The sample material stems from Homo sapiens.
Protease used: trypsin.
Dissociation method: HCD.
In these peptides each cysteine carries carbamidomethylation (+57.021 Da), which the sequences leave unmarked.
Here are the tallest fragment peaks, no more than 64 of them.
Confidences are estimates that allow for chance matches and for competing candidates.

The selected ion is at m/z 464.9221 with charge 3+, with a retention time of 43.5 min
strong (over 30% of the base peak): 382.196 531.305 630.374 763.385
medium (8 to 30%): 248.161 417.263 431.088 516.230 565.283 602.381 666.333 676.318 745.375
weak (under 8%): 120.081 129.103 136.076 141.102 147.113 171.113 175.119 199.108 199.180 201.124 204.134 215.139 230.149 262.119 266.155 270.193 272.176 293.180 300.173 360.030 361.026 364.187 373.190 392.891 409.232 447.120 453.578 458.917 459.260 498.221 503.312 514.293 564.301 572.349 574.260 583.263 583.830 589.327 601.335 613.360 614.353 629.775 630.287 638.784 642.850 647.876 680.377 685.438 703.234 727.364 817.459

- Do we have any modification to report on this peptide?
  No, nothing to report.

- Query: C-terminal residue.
  K, lysine.

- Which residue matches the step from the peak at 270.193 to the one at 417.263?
  The spacing of 147.070 matches phenylalanine (F), whose residue mass is 147.068.

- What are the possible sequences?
  RLFNVPTTTDTK 0.99

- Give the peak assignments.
  Imm-F = 120.081, y1-H2O = 129.103, y1 = 147.113, PT-CO internal = 171.113, PT internal = 199.108, y2-H2O = 230.149, y2 = 248.161, FN internal = 262.119, b4^2 = 266.155, b2 = 270.193, y7-H2O^2 = 373.190, y7^2 = 382.196, b3 = 417.263, precursor-H2O^3 = 458.917, a4 = 503.312, PTTTD internal = 516.230, b4 = 531.305, b10-H2O^2 = 564.301, y5 = 565.283, a5 = 602.381, b5 = 630.374, y6 = 666.333, y7-H2O = 745.375, y7 = 763.385